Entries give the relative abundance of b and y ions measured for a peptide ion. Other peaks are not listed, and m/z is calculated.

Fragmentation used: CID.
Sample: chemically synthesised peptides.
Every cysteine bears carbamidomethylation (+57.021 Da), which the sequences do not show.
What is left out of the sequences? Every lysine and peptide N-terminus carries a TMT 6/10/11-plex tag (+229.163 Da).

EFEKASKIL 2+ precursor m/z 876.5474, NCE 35
- 359.21 7% b1
- 506.28 4% b2
- 532.31 2% b5++
- 559.39 17% y6++
- 575.83 4% b6++
- 602.44 5% y3
- 623.91 2% y7++
- 635.32 11% b3
- 689.48 10% y4
- 697.44 40% y8++
- 754.46 100% b7++
- 760.51 10% y5
- 811.00 89% b8++
- 992.58 10% b4
- 1063.62 8% b5
- 1117.77 12% y6
- 1150.65 5% b6
- 1246.81 4% y7
- 1393.88 6% y8

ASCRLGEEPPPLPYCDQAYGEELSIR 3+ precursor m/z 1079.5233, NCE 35
- 488.32 9% y4
- 502.26 9% b7++
- 548.27 3% b3
- 566.78 24% b8++
- 615.31 9% b9++
- 617.36 6% y5
- 640.81 3% y11++
- 663.84 15% b10++
- 712.36 6% b11++
- 768.91 30% b12++
- 803.43 15% y7
- 817.46 6% b5
- 850.88 9% y14++
- 874.48 3% b6
- 898.96 9% b14++
- 907.42 3% y15++
- 955.95 6% y16++
- 966.49 15% y8
- 978.98 12% b15++
- 1003.52 15% b7
- 1004.48 21% y17++
- 1036.49 100% b16++
- 1037.53 39% y9
- 1053.00 52% y18++
- 1100.52 9% b17++
- 1132.56 36% b8
- 1136.04 9% b18++
- 1165.58 27% y10
- 1210.56 3% y21++
- 1217.57 9% b19++
- 1229.61 6% b9
- 1246.08 6% b20++
- 1267.10 3% y22++
- 1280.61 6% y11
- 1310.60 9% b21++
- 1326.67 6% b10
- 1345.15 6% y23++
- 1375.13 15% b22++
- 1423.72 6% b11
- 1425.17 3% y24++
- 1431.67 6% b23++
- 1440.64 12% y12
- 1468.68 9% y25++
- 1475.18 3% b24++
- 1531.73 15% b25++
- 1536.80 15% b12
- 1603.71 3% y13
- 1700.76 33% y14
- 1910.90 6% y16

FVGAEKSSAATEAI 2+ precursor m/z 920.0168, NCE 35
- 377.24 7% b1
- 476.31 6% b2
- 533.33 3% b3
- 575.30 1% y6
- 589.35 4% b7++
- 604.37 4% b4
- 618.34 1% y10++
- 632.87 12% b8++
- 653.86 5% y11++
- 668.39 18% b9++
- 703.91 34% b10++
- 731.90 2% y13++
- 733.41 9% b5
- 754.43 29% b11++
- 818.95 100% b12++
- 854.47 48% b13++
- 1090.67 3% b6
- 1106.63 7% y9
- 1177.70 2% b7
- 1235.67 3% y10
- 1264.73 2% b8
- 1306.71 2% y11
- 1335.77 2% b9
- 1363.73 8% y12
- 1406.80 2% b10
- 1462.80 6% y13

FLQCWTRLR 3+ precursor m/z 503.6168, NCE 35
- 175.12 23% y1
- 273.18 2% y4++
- 288.20 12% y2
- 366.22 11% y5++
- 377.24 23% b1
- 444.30 5% y3
- 490.32 54% b2
- 545.35 9% y4
- 566.81 20% y8++
- 611.32 100% b7++
- 618.38 52% b3
- 667.87 34% b8++
- 731.43 5% y5
- 778.41 27% b4

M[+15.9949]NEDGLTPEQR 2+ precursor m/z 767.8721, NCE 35
- 303.18 18% y2
- 377.21 2% b1
- 529.27 17% y4
- 620.29 7% b3
- 630.32 6% y5
- 743.40 2% y6
- 800.43 100% y7
- 905.42 5% b6
- 915.45 8% y8
- 1006.47 15% b7
- 1044.50 2% y9
- 1158.54 4% y10
- 1232.57 15% b9
- 1360.63 3% b10

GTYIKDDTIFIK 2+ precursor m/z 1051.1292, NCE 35
- 376.28 49% y1
- 388.24 4% b2
- 489.36 21% y2
- 551.30 11% b3
- 568.84 8% b6++
- 626.35 23% b7++
- 636.43 50% y3
- 664.39 10% b4
- 676.88 11% b8++
- 719.44 12% y8++
- 733.42 17% b9++
- 749.51 11% y4
- 775.98 8% y9++
- 806.95 31% b10++
- 850.56 100% y5
- 857.51 10% y10++
- 863.49 44% b11++
- 908.04 10% y11++
- 965.59 72% y6
- 1021.64 30% b5
- 1080.61 16% y7
- 1136.67 77% b6
- 1251.70 95% b7
- 1352.75 12% b8
- 1437.87 28% y8
- 1465.83 28% b9
- 1550.96 7% y9
- 1612.90 24% b10
- 1714.02 4% y10
- 1725.98 35% b11
- 1815.07 2% y11

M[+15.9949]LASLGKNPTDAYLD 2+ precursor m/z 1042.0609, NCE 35
- 490.29 1% b2
- 561.33 3% b3
- 588.36 1% b7++
- 645.39 8% b8++
- 648.36 4% b4
- 661.84 3% y10++
- 693.91 3% b9++
- 697.30 5% y6
- 718.39 1% y11++
- 744.44 5% b10++
- 761.44 7% b5
- 794.36 14% y7
- 797.42 1% y13++
- 801.95 100% b11++
- 818.46 1% b6
- 837.47 24% b12++
- 853.96 4% y14++
- 908.40 13% y8
- 919.00 30% b13++
- 975.54 42% b14++
- 1175.72 4% b7
- 1265.66 3% y9
- 1289.77 9% b8
- 1322.68 9% y10
- 1435.76 3% y11
- 1522.80 5% y12
- 1593.83 4% y13
- 1706.92 3% y14

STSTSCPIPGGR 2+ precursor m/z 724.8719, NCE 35
- 289.16 4% y3
- 317.20 11% b1
- 386.21 53% y4
- 418.25 11% b2
- 472.73 1% y9++
- 499.30 2% y5
- 505.28 9% b3
- 596.35 35% y6
- 606.33 12% b4
- 693.36 33% b5
- 756.38 13% y7
- 843.41 16% y8
- 853.39 40% b6
- 944.46 15% y9
- 950.45 8% b7
- 1031.49 19% y10
- 1063.53 100% b8
- 1132.54 26% y11
- 1217.60 2% b10
- 1274.62 10% b11

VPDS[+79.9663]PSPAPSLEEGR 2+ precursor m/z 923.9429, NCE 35
- 329.24 26% b1
- 361.18 2% y3
- 429.72 1% y8++
- 478.25 1% y9++
- 490.23 4% y4
- 521.76 1% y10++
- 541.32 35% b3
- 570.29 3% y11++
- 603.31 3% y5
- 653.79 3% y12++
- 690.34 6% y6
- 708.32 4% b4
- 711.30 8% y13++
- 759.83 15% y14++
- 787.39 20% y7
- 805.37 5% b5
- 858.43 8% y8
- 892.40 100% b6
- 955.48 25% y9
- 989.45 4% b7
- 1042.52 8% y10
- 1060.49 8% b8
- 1139.57 81% y11
- 1157.54 8% b9
- 1244.58 3% b10
- 1306.57 17% y12
- 1357.66 2% b11
- 1421.59 11% y13
- 1486.70 2% b12
- 1518.65 19% y14
- 1615.75 3% b13
- 1672.77 7% b14

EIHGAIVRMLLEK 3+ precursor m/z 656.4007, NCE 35
- 305.18 7% b3++
- 333.69 13% b4++
- 359.21 33% b1
- 369.21 19% b5++
- 376.28 46% y1
- 425.75 19% b6++
- 472.30 26% b2
- 475.29 13% b7++
- 505.32 30% y2
- 553.34 39% b8++
- 559.35 6% y7++
- 609.36 17% b3
- 615.89 9% y8++
- 618.40 33% y3
- 651.41 4% y9++
- 666.38 4% b4
- 675.40 11% b10++
- 679.92 48% y10++
- 731.49 26% y4
- 737.41 9% b5
- 748.45 72% y11++
- 796.46 100% b12++
- 804.99 89% y12++
- 850.50 7% b6
- 862.53 31% y5
- 949.57 4% b7

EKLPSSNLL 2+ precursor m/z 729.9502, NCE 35
- 359.23 5% y3
- 463.81 2% b4++
- 507.32 5% b5++
- 550.85 6% y8++
- 607.86 56% b7++
- 630.35 10% y6
- 664.40 100% b8++
- 716.47 7% b2
- 743.43 2% y7
- 829.55 17% b3
- 1013.64 2% b5
- 1100.67 5% b6
- 1214.71 2% b7

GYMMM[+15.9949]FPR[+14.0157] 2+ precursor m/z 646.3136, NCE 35
- 189.13 12% y1
- 286.19 14% y2
- 287.19 16% b1
- 433.26 20% y3
- 450.26 25% b2
- 580.29 9% y4
- 581.30 66% b3
- 711.33 8% y5
- 712.34 34% b4
- 842.37 19% y6
- 859.37 45% b5
- 1005.44 24% y7
- 1006.44 100% b6
- 1103.49 49% b7